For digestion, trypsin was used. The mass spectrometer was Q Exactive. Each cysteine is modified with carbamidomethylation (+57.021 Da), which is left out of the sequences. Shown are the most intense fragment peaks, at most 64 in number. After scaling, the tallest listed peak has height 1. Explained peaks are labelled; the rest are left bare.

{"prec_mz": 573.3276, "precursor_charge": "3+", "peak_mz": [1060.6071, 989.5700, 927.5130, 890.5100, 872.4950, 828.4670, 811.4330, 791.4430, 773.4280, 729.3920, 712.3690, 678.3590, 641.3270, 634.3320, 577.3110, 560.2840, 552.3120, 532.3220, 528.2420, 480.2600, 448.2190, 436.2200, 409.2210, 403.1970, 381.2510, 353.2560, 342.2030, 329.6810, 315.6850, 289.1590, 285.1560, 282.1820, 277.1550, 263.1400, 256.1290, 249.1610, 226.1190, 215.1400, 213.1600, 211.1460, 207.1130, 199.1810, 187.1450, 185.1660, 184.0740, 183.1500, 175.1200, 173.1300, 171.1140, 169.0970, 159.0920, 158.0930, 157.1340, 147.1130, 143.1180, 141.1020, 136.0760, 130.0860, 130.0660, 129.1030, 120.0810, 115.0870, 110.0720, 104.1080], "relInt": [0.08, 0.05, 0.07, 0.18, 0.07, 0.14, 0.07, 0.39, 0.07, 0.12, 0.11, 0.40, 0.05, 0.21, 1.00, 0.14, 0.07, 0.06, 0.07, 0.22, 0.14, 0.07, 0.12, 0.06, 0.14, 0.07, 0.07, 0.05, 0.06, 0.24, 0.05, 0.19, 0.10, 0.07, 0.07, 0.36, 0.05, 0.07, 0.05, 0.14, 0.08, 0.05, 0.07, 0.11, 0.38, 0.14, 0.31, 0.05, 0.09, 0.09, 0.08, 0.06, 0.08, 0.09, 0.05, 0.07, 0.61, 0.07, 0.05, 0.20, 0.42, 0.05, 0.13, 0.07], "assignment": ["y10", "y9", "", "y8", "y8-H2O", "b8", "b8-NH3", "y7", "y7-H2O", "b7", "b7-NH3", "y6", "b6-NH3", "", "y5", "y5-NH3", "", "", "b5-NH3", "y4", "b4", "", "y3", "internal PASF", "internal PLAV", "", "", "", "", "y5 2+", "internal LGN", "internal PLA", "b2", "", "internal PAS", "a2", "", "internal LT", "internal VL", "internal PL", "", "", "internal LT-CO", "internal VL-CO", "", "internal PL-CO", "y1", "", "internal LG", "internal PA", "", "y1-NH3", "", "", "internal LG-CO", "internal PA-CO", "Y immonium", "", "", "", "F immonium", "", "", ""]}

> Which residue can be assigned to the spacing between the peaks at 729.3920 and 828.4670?
The separation is 99.0750, consistent with valine (V) at residue mass 99.0684.

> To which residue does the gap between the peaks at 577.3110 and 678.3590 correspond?
A difference of 101.0480 is observed; it matches threonine (T), residue mass 101.0477.

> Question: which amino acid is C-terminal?
Arginine [R].

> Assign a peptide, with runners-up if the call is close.
YLGNPLAVVLTPASFR
Confidence: very high
Lower-ranked matches: nothing close

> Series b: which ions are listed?
b2, b4, b7 and b8.